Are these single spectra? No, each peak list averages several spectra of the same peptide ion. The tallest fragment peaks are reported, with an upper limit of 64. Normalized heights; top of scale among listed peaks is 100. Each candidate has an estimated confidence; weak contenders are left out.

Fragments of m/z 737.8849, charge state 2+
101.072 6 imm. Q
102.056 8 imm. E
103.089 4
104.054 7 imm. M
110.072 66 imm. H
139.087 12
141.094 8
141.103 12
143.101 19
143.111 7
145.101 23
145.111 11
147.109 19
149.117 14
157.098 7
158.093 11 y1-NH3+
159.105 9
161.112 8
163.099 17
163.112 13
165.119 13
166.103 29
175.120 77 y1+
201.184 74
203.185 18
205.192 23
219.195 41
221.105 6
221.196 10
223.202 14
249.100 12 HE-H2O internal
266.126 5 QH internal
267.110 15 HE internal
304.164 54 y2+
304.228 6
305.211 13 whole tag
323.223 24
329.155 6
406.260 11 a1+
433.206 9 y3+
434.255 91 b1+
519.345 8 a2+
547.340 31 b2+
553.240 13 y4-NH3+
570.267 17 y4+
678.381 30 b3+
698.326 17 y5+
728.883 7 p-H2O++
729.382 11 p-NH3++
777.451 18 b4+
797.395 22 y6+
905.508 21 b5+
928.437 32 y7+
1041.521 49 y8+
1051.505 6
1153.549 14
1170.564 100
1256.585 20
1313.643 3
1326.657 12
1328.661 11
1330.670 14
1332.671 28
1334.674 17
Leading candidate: (+304.21)-ELMVQHEER
Chance of being right: 0.99
PTMs: an iTRAQ 8-plex tag on the N-terminus | Intensity explained: 50% | Protein match: Cytochrome bd-I ubiquinol oxidase subunit 1 (cydA, P0ABJ9) | Protein's organism: Escherichia coli | Order not shown by the fragments: none

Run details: The origin of the sample is Escherichia coli. Which fragmentation method? HCD.